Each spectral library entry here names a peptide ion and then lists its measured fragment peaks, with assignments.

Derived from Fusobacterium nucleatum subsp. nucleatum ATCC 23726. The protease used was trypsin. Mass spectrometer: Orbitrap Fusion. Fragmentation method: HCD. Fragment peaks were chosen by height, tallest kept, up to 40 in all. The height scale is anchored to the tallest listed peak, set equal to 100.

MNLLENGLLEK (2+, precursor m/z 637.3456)
<peaks>
120.081: 28%
129.066: 8%
129.102: 27% = y1-H2O
130.086: 13% = y1-NH3
136.076: 14%
147.113: 29% = y1
173.451: 15%
187.144: 9%
199.181: 12%
200.139: 14%
201.069: 20%
216.098: 27%
218.096: 9% = a2
229.064: 16% = b2-NH3
243.134: 9% = internal LE
246.091: 100% = b2
258.145: 14% = y2-H2O
276.156: 13% = y2
285.156: 12% = internal NGL
294.181: 13%
299.135: 17%
314.154: 19%
317.146: 13%
359.175: 24% = b3
368.194: 8%
389.240: 27% = y3
396.188: 10%
414.199: 13% = internal LENG
427.238: 13%
441.250: 13%
527.282: 9%
559.346: 12% = y5
583.325: 9%
673.389: 18% = y6
737.332: 13%
784.420: 12% = y7-H2O
802.431: 37% = y7
842.425: 17%
915.515: 31% = y8
1028.599: 14% = y9
</peaks>
Confidence in the match: very high, 99%

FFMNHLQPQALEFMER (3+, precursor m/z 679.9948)
<peaks>
175.119: 36% = y1
183.149: 13%
193.097: 26%
198.124: 12% = internal QP-CO
199.181: 12%
211.144: 12%
226.119: 44% = internal QP
251.103: 34%
251.151: 12% = internal HL
267.150: 56% = a2
279.098: 53%
295.145: 19% = b2
297.156: 22% = internal PQA
331.140: 17%
336.120: 15%
361.199: 12%
365.194: 12% = internal NHL
383.150: 31% = internal MNH
392.183: 20%
435.203: 14% = y3
496.235: 18% = internal MNHL
582.272: 67% = y4
624.294: 20%
643.304: 12%
649.293: 18% = a5
677.288: 22% = b5
693.305: 12% = y5-H2O
711.315: 66% = y5
745.426: 50%
762.377: 14% = a6
771.362: 17%
790.373: 32% = b6
807.396: 12%
824.399: 61% = y6
895.436: 100% = y7
918.431: 54% = b7
1006.469: 31% = y8-NH3
1023.494: 21% = y8
1120.547: 75% = y9
1248.608: 15% = y10
</peaks>
Confidence in the match: very high, 99%

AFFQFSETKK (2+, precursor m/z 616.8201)
<peaks>
120.081: 100% = Imm-F
129.102: 23% = y1-H2O
130.086: 5% = y1-NH3
136.076: 8%
147.113: 9% = y1
165.102: 17%
191.118: 66% = a2
212.140: 4% = internal TK-H2O
213.087: 3%
217.082: 3% = internal SE
219.113: 31% = b2
230.150: 18% = internal TK
248.140: 3% = internal FQ-CO
259.108: 7%
267.150: 9%
275.208: 10% = y2
276.135: 28% = internal FQ
318.130: 4% = internal SET
321.160: 4%
346.140: 5%
366.182: 4% = b3
376.256: 14% = y3
423.204: 6% = internal FFQ
425.227: 5% = y7-H2O++
425.721: 6% = y7-NH3++
447.188: 3%
465.199: 5% = internal FSET
490.249: 5%
505.299: 5% = y4
507.768: 4% = y8++
592.332: 21% = y5
721.388: 3% = y6-H2O
739.400: 45% = y6
772.396: 4%
832.424: 3%
849.450: 6% = y7-H2O
850.434: 19% = y7-NH3
867.459: 15% = y7
979.490: 3%
1014.527: 25% = y8
</peaks>
Confidence in the match: very high, 99%